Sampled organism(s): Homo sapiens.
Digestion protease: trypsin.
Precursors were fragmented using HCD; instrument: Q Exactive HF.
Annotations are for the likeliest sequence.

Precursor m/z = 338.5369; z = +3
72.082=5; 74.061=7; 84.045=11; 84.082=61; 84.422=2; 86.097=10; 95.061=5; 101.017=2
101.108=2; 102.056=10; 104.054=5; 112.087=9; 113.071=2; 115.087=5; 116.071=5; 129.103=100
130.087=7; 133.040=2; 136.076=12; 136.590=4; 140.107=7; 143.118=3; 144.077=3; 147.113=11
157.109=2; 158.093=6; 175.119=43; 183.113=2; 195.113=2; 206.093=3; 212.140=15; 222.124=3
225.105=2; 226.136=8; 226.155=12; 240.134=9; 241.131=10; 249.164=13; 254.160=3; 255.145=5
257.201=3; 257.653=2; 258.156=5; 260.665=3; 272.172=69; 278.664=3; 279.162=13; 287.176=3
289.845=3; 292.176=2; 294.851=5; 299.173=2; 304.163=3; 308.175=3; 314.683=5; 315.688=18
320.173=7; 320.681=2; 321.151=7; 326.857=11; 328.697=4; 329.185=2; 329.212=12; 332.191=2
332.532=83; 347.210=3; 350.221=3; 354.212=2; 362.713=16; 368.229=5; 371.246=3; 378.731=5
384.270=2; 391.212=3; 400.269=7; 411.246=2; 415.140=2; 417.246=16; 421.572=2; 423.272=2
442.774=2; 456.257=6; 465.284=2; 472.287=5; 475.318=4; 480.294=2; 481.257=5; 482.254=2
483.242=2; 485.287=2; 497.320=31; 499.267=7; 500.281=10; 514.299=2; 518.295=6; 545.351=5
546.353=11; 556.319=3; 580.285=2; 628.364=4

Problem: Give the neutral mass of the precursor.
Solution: Mass (neutral) 1012.589 Da, computed as (m/z − 1.00728) × 3.

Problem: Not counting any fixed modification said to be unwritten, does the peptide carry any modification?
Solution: None.

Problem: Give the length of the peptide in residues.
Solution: It contains 8 residues.

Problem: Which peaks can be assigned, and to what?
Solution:
| m/z | ion |
|---|---|
| 175.119 | y1 |
| 272.172 | y2 |
| 136.590 | y2^2+ |
| 400.269 | y3 |
| 497.320 | y4 |
| 249.164 | y4^2+ |
| 628.364 | y5 |
| 314.683 | y5^2+ |
| 378.731 | y6^2+ |
| 442.774 | y7^2+ |
| 157.109 | y1-18 |
| 158.093 | y1-17 |
| 254.160 | y2-18 |
| 255.145 | y2-17 |
| 480.294 | y4-17 |
| 240.134 | b2-18 |
| 368.229 | b3-18 |
| 499.267 | b4-18 |
| 362.713 | b6-18^2+ |
| 411.246 | b7-18^2+ |
| 102.056 | a1 |
| 332.532 | prec-18^3+ |
| 84.045 | immonium E-18 |
| 84.082 | immonium K-17 |
| 101.108 | immonium K |
| 104.054 | immonium M |
| 112.087 | immonium R-17 |

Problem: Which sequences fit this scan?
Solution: EKKMPKPR
Match confidence: near certain